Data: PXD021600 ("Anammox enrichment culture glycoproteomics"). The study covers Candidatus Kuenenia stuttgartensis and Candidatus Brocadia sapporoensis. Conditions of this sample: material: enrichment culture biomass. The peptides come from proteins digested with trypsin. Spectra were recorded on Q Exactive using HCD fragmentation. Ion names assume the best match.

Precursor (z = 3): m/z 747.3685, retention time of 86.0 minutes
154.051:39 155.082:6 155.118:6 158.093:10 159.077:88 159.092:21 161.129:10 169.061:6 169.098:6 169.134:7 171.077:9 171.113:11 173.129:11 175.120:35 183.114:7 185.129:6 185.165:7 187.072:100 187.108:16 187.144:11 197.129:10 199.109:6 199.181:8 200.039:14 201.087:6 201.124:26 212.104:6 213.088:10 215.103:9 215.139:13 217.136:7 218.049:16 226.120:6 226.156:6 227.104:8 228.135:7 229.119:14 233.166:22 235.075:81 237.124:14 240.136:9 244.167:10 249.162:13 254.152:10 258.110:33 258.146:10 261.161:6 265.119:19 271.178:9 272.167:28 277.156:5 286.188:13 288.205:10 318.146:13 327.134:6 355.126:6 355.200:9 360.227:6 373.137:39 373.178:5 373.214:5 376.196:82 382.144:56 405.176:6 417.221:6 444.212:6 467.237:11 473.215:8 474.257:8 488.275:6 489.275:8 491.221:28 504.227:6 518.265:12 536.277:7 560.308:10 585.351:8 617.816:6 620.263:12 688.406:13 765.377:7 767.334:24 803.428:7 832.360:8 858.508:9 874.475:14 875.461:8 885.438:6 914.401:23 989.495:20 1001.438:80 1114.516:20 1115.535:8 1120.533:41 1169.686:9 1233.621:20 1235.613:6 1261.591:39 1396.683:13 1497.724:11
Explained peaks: none
Leading candidate: none found
Measured neutral mass: 2239.084 Da